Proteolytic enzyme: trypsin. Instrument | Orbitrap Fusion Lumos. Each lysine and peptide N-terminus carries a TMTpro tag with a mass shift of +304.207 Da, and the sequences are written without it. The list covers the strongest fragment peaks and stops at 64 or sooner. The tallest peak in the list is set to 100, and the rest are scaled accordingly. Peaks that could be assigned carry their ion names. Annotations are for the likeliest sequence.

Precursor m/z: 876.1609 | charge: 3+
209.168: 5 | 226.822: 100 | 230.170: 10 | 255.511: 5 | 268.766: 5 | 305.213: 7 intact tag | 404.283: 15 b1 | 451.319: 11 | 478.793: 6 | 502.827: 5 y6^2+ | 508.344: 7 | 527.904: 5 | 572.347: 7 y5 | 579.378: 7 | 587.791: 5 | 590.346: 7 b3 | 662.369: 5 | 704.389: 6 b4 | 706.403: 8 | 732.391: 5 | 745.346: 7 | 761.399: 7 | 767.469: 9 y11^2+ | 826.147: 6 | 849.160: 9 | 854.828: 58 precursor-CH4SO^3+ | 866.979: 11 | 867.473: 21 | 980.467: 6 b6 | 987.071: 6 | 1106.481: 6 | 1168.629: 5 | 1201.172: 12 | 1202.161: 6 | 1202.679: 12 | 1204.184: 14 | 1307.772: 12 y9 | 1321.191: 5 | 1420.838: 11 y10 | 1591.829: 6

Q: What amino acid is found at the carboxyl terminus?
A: It is arginine (R).

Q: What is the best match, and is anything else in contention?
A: VADNM[Oxidation]ELILSTDKGQVIR - very strong

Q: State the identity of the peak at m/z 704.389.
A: The ion b4 accounts for m/z 704.389: the first 4 residues (VADN), charge 1+.

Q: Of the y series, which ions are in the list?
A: y5, y6, y9, y10 and y11.

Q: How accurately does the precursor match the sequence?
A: Theoretical m/z 876.1625; mass error -1.8 ppm.

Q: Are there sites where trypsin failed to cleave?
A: Number missed: 1, directly after K13.